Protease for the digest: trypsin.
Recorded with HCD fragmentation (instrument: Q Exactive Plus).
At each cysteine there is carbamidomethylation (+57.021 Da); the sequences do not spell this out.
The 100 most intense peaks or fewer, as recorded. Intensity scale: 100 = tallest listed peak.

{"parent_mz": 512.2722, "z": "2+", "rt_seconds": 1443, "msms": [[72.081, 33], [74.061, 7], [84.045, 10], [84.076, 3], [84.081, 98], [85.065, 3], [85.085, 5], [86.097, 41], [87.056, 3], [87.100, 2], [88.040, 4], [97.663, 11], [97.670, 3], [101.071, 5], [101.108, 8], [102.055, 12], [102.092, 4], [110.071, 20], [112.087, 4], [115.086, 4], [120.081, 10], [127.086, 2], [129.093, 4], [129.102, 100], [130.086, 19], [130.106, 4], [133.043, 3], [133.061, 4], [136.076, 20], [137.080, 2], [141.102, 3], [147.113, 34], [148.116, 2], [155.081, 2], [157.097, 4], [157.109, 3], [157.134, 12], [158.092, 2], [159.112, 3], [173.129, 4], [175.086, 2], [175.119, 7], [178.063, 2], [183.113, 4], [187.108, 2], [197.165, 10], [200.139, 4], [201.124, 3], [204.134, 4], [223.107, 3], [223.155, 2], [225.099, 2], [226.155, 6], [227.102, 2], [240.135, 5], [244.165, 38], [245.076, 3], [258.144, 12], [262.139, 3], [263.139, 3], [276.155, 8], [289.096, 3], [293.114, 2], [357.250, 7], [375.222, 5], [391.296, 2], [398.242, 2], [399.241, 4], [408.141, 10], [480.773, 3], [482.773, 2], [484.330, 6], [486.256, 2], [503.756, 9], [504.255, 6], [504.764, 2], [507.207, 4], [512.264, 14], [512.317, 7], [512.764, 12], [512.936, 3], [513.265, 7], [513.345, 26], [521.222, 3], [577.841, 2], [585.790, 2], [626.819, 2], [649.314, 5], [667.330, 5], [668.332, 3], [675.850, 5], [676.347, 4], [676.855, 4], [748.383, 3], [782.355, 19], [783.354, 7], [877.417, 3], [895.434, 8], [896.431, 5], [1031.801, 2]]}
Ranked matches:
1) KIDEYVEK, 99%
Modifications: none
Chemical formula: C46H74N10O16
Monoisotopic mass: 1022.5284 Da
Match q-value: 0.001
Precursor neutral mass: 1022.530 Da
Ions assigned:
  147.113 y1+
  276.155 y2+
  375.222 y3+
  667.330 y5+
  782.355 y6+
  895.434 y7+
  486.256 b4+
  649.314 b5+
  748.383 b6+
  877.417 b7+
  129.102 y1-H2O+
  130.086 y1-NH3+
  258.144 y2-H2O+
  101.108 a1+
  503.756 precursor-NH3++
  408.141 int. DEY
  507.207 int. DEYV
  521.222 int. IDEY
  72.081 immonium V
  84.045 immonium E-H2O
  84.081 immonium K-NH3
  86.097 immonium L/I
  88.040 immonium D
  102.055 immonium E
  136.076 immonium Y
  85.085 immonium K-NH3 isotope
  87.100 immonium L/I isotope
  130.106 y1-H2O+ isotope
  137.080 immonium Y isotope
  148.116 y1+ isotope
  504.255 precursor-NH3++ isotope
  668.332 y5+ isotope
  783.354 y6+ isotope
  896.431 y7+ isotope